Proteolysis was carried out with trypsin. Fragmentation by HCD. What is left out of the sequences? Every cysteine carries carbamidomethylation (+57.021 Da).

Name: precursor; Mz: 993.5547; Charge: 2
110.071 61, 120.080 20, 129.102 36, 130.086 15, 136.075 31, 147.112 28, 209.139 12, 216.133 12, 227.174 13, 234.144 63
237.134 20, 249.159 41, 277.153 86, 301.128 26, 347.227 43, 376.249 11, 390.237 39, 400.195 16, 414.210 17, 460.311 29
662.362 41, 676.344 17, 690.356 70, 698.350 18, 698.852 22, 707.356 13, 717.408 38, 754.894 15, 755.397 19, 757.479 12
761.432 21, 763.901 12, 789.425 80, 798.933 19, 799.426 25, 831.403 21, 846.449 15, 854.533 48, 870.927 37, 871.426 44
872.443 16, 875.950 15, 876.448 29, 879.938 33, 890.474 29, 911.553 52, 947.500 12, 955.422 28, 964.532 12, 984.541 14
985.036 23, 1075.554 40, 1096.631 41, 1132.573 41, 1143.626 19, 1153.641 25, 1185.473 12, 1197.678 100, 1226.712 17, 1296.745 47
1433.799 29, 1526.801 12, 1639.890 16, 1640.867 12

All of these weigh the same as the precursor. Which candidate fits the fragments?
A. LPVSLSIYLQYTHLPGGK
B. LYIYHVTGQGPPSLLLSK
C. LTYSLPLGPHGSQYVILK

Answer: B

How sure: confident
Fragment assignments: 1197.678 [y12], 277.153 [b2], 789.425 [b6], 690.356 [b5], 234.144 [y2], 110.071 [imm. H], 911.553 [y9], 854.533 [y8], 1296.745 [y13], 347.227 [y3], 1132.573 [b10], 1096.631 [y11], 249.159 [a2], 662.362 [a5], 1075.554 [b9], 390.237 [b3], 717.408 [y14++], 129.102 [y1-H2O], 136.075 [imm. Y], 890.474 [b7], 460.311 [y4], 1433.799 [y14], 147.112 [y1], 301.128 [int. YH], 985.036 [prec-NH3++], 698.852 [b13-NH3++], 761.432 [a6], 237.134 [int. HV], 798.933 [y15++], 755.397 [b14-H2O++ isotope], 698.350 [b13-H2O++], 414.210 [int. IYH], 400.195 [int. YHV], 1639.890 [b15], 754.894 [b14-H2O++], 130.086 [y1-NH3], 984.541 [prec-H2O++], 707.356 [b13++], 227.174 [int. LL], 209.139 [int. HV-CO], 216.133 [y2-H2O], 757.479 [y7], 1526.801 [b14], 763.901 [b14++], 947.500 [b8]